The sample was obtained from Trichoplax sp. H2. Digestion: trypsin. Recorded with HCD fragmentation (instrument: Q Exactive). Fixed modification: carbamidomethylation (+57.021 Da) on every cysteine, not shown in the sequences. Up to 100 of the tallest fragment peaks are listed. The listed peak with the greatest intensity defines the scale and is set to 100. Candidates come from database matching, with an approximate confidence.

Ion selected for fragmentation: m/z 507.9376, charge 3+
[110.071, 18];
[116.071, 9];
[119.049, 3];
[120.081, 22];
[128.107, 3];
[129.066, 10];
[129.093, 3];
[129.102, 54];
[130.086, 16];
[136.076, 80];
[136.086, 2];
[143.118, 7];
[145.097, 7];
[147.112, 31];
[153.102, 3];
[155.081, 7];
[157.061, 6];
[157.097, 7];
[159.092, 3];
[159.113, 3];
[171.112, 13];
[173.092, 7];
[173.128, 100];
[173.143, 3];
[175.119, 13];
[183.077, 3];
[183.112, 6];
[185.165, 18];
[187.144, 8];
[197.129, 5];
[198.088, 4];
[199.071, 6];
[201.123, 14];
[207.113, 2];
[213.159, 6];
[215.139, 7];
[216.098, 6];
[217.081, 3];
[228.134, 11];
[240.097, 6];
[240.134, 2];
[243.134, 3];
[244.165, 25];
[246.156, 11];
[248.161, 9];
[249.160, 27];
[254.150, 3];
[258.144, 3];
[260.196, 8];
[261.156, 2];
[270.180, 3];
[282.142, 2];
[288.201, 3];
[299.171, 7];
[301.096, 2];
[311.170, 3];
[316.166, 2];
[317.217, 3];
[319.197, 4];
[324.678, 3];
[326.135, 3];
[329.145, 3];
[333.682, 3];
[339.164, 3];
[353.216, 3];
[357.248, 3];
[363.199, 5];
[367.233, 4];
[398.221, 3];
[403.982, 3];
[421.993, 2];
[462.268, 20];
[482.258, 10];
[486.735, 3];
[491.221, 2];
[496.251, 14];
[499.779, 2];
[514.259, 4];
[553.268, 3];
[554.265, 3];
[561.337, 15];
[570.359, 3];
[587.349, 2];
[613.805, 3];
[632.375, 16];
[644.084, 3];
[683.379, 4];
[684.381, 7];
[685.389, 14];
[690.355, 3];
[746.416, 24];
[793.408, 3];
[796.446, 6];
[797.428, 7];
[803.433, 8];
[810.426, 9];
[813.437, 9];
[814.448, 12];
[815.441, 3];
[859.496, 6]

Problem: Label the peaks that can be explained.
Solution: {"y2-NH3++": 116.071, "y1-H2O": 129.102, "y1-NH3": 130.086, "Imm-Y": 136.076, "y1": 147.112, "b2-NH3": 183.077, "y2": 248.161, "b3-NH3": 282.142, "b3": 299.171, "y3": 319.197, "y4": 482.258, "b5-H2O": 496.251, "b5": 514.259, "y7-NH3": 793.408, "y7": 810.426}

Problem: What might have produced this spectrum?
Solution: QAVTNPTNTLYATK
Conf.: confident, 99%

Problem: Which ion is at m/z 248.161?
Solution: At m/z 248.161: y2, corresponding to the last 2 residues (TK), charge 1+.

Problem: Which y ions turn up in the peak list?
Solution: y1, y2, y3, y4 and y7.

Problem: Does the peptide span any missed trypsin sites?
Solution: None.

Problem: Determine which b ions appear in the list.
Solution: b3 and b5.